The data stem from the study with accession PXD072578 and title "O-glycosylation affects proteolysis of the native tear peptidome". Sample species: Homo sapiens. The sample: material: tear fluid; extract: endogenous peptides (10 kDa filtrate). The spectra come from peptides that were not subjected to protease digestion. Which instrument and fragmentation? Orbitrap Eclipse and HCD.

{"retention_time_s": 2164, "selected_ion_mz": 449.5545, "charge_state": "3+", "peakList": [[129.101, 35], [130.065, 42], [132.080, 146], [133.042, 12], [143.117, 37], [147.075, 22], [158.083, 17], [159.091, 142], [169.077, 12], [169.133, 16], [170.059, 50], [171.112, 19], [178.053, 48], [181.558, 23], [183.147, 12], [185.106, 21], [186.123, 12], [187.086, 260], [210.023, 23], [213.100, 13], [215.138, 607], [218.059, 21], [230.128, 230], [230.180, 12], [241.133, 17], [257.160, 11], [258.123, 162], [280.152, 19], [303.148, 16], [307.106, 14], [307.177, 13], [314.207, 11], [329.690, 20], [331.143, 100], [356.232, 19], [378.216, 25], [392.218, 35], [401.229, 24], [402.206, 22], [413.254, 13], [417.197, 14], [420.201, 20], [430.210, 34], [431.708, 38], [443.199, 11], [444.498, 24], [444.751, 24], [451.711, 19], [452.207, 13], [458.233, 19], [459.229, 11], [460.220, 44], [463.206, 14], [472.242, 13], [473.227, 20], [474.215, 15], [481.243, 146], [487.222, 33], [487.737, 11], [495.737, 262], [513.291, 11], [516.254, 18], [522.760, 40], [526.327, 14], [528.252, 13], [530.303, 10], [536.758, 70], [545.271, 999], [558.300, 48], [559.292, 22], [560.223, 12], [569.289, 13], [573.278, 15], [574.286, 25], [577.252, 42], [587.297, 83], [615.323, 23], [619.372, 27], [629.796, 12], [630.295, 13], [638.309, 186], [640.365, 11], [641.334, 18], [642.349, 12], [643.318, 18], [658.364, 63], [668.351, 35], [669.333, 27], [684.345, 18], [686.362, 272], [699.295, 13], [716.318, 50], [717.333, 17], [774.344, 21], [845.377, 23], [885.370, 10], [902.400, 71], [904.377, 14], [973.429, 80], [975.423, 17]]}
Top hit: AWVAWRNRC(cam)Q
Confidence: 99%
Mods: carbamidomethylation on C9
Chemical formula: C59H87N21O14S
Mass error: -3.4 ppm
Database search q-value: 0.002
Source protein: Lysozyme C (LYZ, P61626)
Residues: 126-135
Protein's organism: Homo sapiens
Neutral mass: 1345.642 Da
Residues the ladder does not order: W5-R6
Identified fragments: y8^2 (545.271), y7^2 (495.737), a2 (230.128), y9^2 (638.309), b2 (258.123), immonium W (159.091), y6-17 (902.400), y8-17^2 (536.758), y5-17 (716.318), y6^2 (460.220), y4 (577.252), int(VA-28) (143.117), y7-17^2 (487.222), y1 (147.075), int(VA) (171.112), y3 (463.206), y2 (307.106), y9-17^2 iso1 (630.295), immonium C(cam) (133.042), y9-17^2 (629.796), y4-17 (560.223), int(VAWR) (513.291)